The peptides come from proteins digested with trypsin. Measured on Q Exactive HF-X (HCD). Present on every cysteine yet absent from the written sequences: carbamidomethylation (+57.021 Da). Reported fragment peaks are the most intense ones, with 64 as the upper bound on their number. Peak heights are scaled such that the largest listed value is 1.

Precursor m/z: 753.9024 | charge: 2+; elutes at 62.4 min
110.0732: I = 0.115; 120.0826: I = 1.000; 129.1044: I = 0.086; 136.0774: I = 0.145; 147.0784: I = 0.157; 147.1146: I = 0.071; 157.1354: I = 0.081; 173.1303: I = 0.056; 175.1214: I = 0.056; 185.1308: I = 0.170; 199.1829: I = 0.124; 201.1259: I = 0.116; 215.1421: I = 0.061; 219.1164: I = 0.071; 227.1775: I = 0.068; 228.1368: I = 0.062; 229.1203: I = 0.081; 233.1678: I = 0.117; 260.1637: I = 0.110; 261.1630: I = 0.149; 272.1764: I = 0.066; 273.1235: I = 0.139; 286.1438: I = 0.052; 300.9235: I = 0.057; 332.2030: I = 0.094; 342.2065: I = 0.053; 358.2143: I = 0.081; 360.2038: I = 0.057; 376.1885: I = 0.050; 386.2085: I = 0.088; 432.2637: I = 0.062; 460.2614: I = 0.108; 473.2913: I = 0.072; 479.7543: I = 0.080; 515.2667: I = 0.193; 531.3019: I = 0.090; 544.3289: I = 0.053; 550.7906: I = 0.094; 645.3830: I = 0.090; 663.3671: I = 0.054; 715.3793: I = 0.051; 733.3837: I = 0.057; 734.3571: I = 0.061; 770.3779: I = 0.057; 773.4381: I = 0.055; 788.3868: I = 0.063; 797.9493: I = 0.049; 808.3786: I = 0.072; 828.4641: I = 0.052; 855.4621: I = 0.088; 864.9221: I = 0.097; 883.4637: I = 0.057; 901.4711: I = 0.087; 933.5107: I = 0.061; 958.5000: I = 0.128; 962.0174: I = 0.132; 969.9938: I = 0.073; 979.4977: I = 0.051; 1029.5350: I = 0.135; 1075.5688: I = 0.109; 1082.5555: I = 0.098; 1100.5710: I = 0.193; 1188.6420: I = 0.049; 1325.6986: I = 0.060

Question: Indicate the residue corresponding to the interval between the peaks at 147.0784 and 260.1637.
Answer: Observed difference: 113.0853. Matching residue: leucine or isoleucine (L/I). Residue mass: 113.0841.

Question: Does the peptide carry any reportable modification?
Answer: None to report.

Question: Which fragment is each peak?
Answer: 147.08: y(2) +AG, 260.16: y(3) +L, 273.12: b(3) +ASN, 386.21: b(4) +L, 788.39: b(8), 901.47: b(9) +L, 958.50: b(10) +G, 1029.54: b(11) +A, 1100.57: b(12) +A, 770.38: b(8)-H2O, 883.46: b(9)-H2O, 1082.56: b(12)-H2O, 358.21: a(4), 332.20: int. AFL, 120.08: F immonium

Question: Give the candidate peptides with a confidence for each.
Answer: ASNLETTALGAAFLAG (near certain, 99%)

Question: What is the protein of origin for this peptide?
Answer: Glycerol kinase (glpK, A0AAW9JWY8, Carnobacterium maltaromaticum), residues 434 to 449.